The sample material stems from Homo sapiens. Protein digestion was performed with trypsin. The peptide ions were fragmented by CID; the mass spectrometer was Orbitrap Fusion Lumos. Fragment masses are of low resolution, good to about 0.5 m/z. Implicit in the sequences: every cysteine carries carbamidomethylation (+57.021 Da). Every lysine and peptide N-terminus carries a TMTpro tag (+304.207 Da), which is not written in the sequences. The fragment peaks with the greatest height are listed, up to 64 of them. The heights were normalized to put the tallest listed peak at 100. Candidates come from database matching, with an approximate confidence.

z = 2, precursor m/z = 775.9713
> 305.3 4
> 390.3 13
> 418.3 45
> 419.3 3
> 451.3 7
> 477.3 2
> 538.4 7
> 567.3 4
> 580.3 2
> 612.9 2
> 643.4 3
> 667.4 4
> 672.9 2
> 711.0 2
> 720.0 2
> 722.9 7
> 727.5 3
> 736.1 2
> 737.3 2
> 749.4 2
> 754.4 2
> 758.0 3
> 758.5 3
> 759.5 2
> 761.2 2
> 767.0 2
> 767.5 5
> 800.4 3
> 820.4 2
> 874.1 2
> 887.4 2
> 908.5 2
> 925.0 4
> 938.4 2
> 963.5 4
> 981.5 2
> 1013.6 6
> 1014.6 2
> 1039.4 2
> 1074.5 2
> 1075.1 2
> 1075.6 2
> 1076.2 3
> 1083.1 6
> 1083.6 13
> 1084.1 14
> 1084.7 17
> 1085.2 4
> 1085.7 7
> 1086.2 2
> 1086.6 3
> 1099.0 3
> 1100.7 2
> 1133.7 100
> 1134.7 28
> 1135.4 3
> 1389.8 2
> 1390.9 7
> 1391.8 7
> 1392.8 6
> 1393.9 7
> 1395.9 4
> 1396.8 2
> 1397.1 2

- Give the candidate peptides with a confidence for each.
  IPQQLESK
Match probability: 0.98

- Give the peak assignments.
  390.3 a_1
418.3 b_1
419.3 b_1 isotope
451.3 y_1
538.4 y_2
567.3 y_7++
643.4 b_3
667.4 y_3
754.4 b_4-NH3
908.5 y_5
1013.6 b_6
1014.6 b_6 isotope
1083.6 b_7-NH3
1100.7 b_7
1133.7 y_7
1134.7 y_7 isotope

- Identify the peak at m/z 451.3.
  The peak at m/z 451.3 belongs to y_1, i.e. the last residue (K), charge 1+.